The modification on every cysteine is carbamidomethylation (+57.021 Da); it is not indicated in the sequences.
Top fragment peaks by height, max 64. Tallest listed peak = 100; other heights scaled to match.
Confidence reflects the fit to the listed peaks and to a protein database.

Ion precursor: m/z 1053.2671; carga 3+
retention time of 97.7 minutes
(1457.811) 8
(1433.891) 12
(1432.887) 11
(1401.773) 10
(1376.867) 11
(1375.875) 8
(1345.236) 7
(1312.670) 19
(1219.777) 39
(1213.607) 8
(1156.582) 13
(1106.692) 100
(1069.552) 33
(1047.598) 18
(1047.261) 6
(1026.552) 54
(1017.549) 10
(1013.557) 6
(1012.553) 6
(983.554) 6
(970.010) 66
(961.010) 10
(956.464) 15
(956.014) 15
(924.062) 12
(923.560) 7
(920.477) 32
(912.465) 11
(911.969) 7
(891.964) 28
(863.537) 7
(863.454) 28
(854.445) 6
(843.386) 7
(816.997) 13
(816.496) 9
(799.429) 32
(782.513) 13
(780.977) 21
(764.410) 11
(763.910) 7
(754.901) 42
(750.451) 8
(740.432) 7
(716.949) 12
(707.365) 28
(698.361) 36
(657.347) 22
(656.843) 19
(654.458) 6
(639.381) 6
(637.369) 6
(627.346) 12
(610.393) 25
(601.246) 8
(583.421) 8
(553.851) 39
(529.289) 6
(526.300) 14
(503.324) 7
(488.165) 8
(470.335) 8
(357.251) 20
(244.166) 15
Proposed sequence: NDEELNKLLSGVTIAQGGVLPNIQAILLPK
Posterior probability: 0.99
Intensity explained: 88% | Bond coverage: 22 of 29 | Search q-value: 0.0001 | Measured neutral mass: 3156.779 Da | Order not shown by the fragments: N1-E4, N6-K7, P21-I23, P29-K30
Assignments: 244.166 y2, 357.251 y3, 470.335 y4, 583.421 y5, 654.458 y6, 782.513 y7, 1106.692 y10, 553.851 y10^2+, 1219.777 y11, 610.393 y11^2+, 1375.875 y13, 1432.887 y14, 716.949 y14^2+, 780.977 y15^2+, 816.496 y16^2+, 923.560 y18^2+, 488.165 b4, 601.246 b5, 843.386 b7, 956.464 b8, 1069.552 b9, 1156.582 b10, 1213.607 b11, 1312.670 b12, 656.843 b12^2+, 707.365 b13^2+, 763.910 b14^2+, 799.429 b15^2+, 863.454 b16^2+, 891.964 b17^2+, 920.477 b18^2+, 970.010 b19^2+, 1026.552 b20^2+, 1457.811 b28^2+, 698.361 b13-18^2+, 754.901 b14-18^2+, 854.445 b16-18^2+, 911.969 b18-17^2+, 961.010 b19-18^2+, 1017.549 b20-18^2+, 1047.261 p-18^3+, 1047.598 p-17^3+, 637.369 internal-PNIQAI, 657.347 b12^2+ isotope, 764.410 b14^2+ isotope, 816.997 y16^2+ isotope, 912.465 b18-17^2+ isotope, 924.062 y18^2+ isotope, 1433.891 y14 isotope

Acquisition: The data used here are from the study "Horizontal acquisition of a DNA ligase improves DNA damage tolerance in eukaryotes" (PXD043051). The biological material was derived from Adineta vaga. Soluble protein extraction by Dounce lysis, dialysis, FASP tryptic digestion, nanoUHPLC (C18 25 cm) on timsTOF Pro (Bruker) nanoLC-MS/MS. Sample details: material: whole animal soluble protein extract. The digest was prepared with trypsin. Mass spectrometer: timsTOF Pro.